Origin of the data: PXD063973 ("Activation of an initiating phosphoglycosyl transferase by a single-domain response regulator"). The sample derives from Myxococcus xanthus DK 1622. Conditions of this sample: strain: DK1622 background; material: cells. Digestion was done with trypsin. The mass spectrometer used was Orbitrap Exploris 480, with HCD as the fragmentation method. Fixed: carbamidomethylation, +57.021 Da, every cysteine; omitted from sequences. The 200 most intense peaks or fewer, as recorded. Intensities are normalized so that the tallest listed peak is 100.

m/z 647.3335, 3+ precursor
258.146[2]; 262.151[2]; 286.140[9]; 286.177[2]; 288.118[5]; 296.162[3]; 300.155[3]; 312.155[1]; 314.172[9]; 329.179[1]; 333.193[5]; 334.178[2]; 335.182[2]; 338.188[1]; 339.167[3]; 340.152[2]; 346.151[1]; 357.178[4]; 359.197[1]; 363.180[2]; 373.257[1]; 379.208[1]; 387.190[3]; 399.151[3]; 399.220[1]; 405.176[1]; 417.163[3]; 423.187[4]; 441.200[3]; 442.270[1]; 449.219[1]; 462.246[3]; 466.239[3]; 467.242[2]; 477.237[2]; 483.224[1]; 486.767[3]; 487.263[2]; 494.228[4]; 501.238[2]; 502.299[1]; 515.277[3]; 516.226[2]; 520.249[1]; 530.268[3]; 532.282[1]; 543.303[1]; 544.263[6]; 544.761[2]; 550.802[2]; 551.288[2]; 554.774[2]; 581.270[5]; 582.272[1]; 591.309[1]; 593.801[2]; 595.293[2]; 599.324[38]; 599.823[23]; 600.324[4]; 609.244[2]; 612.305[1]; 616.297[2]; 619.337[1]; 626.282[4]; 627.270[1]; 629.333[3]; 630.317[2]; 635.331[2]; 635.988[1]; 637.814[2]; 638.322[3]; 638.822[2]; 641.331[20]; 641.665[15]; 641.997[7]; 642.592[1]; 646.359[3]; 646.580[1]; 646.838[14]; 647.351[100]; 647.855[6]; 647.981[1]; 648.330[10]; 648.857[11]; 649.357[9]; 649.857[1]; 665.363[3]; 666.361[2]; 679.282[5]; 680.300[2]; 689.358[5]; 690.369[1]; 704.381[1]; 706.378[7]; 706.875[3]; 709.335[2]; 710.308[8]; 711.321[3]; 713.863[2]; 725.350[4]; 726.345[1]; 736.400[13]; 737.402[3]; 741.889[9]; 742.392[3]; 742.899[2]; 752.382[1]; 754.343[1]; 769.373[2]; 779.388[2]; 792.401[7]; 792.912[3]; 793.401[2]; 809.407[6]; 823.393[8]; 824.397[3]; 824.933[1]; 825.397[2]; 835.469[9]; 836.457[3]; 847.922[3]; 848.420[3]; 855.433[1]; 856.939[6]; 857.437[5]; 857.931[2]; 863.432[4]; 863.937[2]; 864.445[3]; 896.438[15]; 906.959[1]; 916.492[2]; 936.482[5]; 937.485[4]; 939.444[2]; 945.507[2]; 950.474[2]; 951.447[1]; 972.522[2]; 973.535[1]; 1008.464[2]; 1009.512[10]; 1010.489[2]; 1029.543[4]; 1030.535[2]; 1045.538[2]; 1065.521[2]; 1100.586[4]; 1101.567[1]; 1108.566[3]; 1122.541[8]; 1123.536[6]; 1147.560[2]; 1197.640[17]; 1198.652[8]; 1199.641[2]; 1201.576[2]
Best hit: QVETADVPAGHVAYEVVR (prob. 99%)
PTMs: none; Elemental formula: C85H134N24O28; Monoisotopic mass: 1938.9799 Da; Cleavages seen: 13 of 17; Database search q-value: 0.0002; Protein match: Protein GrpE (grpE, P95333); Organism: Myxococcus xanthus; Neutral mass: 1938.979 Da; Order not shown by the fragments: Q1-V2, D6-V7, V16-R18
Fragment matches: y3 373.257, y4 502.299, y5 665.363, y6 736.400, y7 835.469, y8 972.522, y8++ 486.767, y9 1029.543, y9++ 515.277, y10 1100.586, y10++ 550.802, y11 1197.640, y11++ 599.324, y13++ 706.378, y14++ 741.889, y16++ 856.939, b3 357.178, b13++ 638.322, y16-H2O++ 847.922, b3-H2O 339.167, b3-NH3 340.152, b4-NH3 441.200, b6-H2O 626.282, b7-H2O 725.350, b10-NH3 951.447, b11-H2O++ 544.263, b12-H2O++ 593.801, a3 329.179, parent-H2O+++ 641.331, int. ADV 286.140, int. TAD 288.118, int. DVP 312.155, int. VAY 334.178, int. PAGH 363.180, int. TADV 387.190, int. ETAD 417.163, int. PAGHV 462.246, b11-H2O++ isotope 544.761, y11++ isotope 599.823, y11++ 2nd isotope 600.324, b13++ isotope 638.822, parent-H2O+++ isotope 641.665, parent-H2O+++ 2nd isotope 641.997, y5 isotope 666.361, y13++ isotope 706.875, y6 isotope 737.402, y14++ isotope 742.392, y14++ 2nd isotope 742.899, y16-H2O++ isotope 848.420, y16++ isotope 857.437, y11 isotope 1198.652